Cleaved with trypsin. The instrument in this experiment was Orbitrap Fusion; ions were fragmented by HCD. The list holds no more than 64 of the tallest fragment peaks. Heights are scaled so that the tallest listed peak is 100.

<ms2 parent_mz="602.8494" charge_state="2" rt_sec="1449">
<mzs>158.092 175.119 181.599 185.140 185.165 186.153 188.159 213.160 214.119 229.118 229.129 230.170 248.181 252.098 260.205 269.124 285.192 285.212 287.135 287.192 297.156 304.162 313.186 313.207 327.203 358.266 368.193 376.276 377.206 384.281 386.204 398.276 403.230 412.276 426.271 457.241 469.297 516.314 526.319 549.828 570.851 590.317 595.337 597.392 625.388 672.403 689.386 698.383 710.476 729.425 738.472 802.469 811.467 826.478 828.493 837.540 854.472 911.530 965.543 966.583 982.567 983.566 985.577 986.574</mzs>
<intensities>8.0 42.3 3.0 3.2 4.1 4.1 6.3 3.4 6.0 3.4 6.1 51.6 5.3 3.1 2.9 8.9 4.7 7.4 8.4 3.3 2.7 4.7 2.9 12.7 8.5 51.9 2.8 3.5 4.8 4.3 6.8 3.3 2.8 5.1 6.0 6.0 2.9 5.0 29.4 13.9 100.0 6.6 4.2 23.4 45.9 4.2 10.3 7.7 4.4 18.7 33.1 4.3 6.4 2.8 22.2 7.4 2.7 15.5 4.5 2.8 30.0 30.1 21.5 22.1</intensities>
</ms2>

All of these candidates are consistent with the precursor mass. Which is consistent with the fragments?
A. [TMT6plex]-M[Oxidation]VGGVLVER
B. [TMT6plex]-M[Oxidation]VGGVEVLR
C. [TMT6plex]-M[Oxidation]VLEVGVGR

Option A, [TMT6plex]-M[Oxidation]VGGVLVER. b and y ions matched: 11 for A, 8 for B and 4 for C.

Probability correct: 0.99
Fragment annotation: 158.092 (y1-NH3) | 175.119 (y1) | 230.170 (intact tag) | 287.135 (y2-NH3) | 304.162 (y2) | 377.206 (b1) | 386.204 (y3-NH3) | 403.230 (y3) | 412.276 (b2-CH4SO) | 469.297 (b3-CH4SO) | 516.314 (y4) | 526.319 (b4-CH4SO) | 570.851 (p-CH4SO 2+) | 590.317 (b4) | 625.388 (b5-CH4SO) | 672.403 (y6) | 689.386 (b5) | 729.425 (y7) | 738.472 (b6-CH4SO) | 802.469 (b6) | 811.467 (y8-NH3) | 828.493 (y8) | 837.540 (b7-CH4SO) | 966.583 (b8-CH4SO)